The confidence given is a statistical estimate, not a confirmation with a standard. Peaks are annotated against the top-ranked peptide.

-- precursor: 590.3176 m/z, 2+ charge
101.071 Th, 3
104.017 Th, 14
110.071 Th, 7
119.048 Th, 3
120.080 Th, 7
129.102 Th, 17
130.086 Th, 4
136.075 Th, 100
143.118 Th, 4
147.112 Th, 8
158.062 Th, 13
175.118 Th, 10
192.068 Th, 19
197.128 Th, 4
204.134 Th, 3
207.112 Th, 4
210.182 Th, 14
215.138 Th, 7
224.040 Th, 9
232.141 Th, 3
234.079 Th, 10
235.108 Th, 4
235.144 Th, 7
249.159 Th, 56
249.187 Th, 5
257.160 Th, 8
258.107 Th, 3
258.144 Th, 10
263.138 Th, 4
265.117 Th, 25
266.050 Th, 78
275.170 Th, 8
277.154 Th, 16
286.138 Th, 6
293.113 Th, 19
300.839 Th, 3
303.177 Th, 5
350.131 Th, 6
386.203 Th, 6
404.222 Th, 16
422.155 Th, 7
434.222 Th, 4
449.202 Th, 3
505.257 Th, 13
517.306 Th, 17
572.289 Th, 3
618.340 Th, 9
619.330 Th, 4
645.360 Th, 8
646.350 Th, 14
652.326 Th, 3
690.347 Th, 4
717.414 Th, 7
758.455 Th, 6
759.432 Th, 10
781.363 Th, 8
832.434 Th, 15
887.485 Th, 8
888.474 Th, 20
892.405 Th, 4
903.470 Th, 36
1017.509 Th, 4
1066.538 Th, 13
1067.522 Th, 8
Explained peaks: {"imm(Q)": 101.071, "y1-H2O": 129.102, "y1-NH3": 130.086, "imm(Y)": 136.075, "y1": 147.112, "a2": 249.159, "y2-H2O": 257.160, "y2-NH3": 258.144, "y2": 275.170, "b2": 277.154, "internal ADV": 286.138, "internal YAD": 350.131, "y3-H2O": 386.203, "internal YADV": 449.202, "y4": 505.257, "y5": 618.340, "y6": 717.414, "y7": 832.434, "y8": 903.470, "y9": 1066.538}
Putative IDs: {"IYADVLTEQK": 0.99}
Monoisotopic mass: 1178.6183 Da | Share of listed intensity explained: 44% | Bonds covered: 8 of 9 | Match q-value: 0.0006 | Observed mass: 1178.621 Da | Residues the ladder does not order: T7-E8

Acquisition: Proteins were digested with trypsin. Instrument for these spectra: Q Exactive HF.